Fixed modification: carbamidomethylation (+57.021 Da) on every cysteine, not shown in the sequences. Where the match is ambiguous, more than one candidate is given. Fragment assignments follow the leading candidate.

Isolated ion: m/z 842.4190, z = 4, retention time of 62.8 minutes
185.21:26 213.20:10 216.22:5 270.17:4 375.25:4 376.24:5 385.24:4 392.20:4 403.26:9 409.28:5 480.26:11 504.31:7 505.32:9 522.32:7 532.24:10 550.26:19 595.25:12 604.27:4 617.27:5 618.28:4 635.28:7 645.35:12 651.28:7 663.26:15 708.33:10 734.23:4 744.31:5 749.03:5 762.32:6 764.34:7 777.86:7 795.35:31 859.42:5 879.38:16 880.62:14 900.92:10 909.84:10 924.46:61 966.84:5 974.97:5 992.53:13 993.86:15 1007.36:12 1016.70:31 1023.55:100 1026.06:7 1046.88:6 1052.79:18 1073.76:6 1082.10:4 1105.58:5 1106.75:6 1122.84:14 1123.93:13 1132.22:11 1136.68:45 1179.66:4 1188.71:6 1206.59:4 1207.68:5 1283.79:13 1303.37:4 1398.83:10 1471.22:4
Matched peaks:
185.21  a2
213.20  b2
375.25  y3
504.31  y4
651.28  y5
663.26  b12²⁺
764.34  y6
879.38  y7
992.53  y8
1023.55  y26³⁺
1206.59  y10
1398.83  a13
Leading candidate: VISQYLQSTHAPTHSDYTMTLLDLFEVEK, probability 0.99
Chemical formula: C151H232N36O49S
Share of listed intensity explained: 29%
Cleavages seen: 10 of 28
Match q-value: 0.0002
Protein match: Poly [ADP-ribose] polymerase 2 (PARP2, Q9UGN5)
Protein positions: 381-409
Organism: Homo sapiens
Observed mass: 3365.647 Da

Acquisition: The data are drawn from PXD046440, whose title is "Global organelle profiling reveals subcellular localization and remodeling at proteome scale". The study's record names Homo sapiens and Human coronavirus OC43. The proteins were cleaved with trypsin. The instrument in this experiment was Orbitrap Fusion Lumos; ions were fragmented by HCD. Expect fragment mass errors of up to 0.5 m/z.